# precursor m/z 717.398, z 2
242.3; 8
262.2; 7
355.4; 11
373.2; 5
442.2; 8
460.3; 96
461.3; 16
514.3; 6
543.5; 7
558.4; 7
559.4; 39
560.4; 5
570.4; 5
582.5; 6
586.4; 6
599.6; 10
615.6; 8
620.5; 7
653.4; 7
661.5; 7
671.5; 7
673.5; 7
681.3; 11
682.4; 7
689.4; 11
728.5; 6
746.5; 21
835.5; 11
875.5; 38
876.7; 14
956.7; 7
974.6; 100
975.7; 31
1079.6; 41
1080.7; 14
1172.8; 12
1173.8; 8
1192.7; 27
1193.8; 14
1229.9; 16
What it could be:
* LKLPFFEVPTGW (99%)
Calculated mass: 1432.7755 Da; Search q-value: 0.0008; Stretches of unproven order: L1-K2, P4-F5, P9-T10
Interpreted peaks: 242.3 -> b2 | 262.2 -> y2 | 355.4 -> b3 | 442.2 -> y4-18 | 460.3 -> y4 | 461.3 -> y4 isotope | 559.4 -> y5 | 560.4 -> y5 isotope | 582.5 -> b5-17 | 599.6 -> b5 | 615.6 -> b11^2+ | 728.5 -> b6-18 | 746.5 -> b6 | 835.5 -> y7 | 875.5 -> b7 | 876.7 -> b7 isotope | 956.7 -> b8-18 | 974.6 -> b8 | 975.7 -> b8 isotope | 1079.6 -> y9 | 1080.7 -> y9 isotope | 1172.8 -> b10 | 1173.8 -> b10 isotope | 1192.7 -> y10 | 1193.8 -> y10 isotope | 1229.9 -> b11

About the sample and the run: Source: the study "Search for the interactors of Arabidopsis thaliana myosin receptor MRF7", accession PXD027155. Organism: Arabidopsis thaliana. Experimental condition: strain: Col-0; material: whole seedlings; genotype: overexpression of GFP-ΔMRF7 (lacking DUF593); treatment: GFP-Trap pull-down; time: 2 weeks; medium: half-strength MS agar; extract: GFP-Trap co-immunoprecipitate, in-gel trypsin digest. Digestion was done with trypsin. Note that the data were acquired on LTQ Orbitrap Velos with CID fragmentation. Fragment masses are of low resolution, good to about 0.5 m/z.